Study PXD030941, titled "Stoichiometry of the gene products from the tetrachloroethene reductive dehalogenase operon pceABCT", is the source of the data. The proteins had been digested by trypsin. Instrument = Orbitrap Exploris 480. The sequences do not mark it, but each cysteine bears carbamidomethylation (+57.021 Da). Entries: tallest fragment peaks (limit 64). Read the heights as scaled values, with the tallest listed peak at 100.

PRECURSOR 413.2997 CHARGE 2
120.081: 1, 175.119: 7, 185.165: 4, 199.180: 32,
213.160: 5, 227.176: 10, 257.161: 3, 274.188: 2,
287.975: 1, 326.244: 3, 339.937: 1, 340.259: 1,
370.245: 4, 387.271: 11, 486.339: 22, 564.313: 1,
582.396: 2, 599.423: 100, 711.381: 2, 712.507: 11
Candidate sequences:
* LILVLVR, 0.99
Modified residues: none | Chemical formula: C40H76N10O8 | Share of listed intensity explained: 97% | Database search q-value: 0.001 | Measured neutral mass: 824.585 Da | Order not shown by the fragments: none
Matched peaks: 175.119 is y1, 185.165 is int(LV-CO), 199.180 is a2, 213.160 is int(LV), 227.176 is b2, 257.161 is y2-NH3, 274.188 is y2, 326.244 is int(ILV), 340.259 is b3, 370.245 is y3-NH3, 387.271 is y3, 486.339 is y4, 582.396 is y5-NH3, 599.423 is y5, 712.507 is y6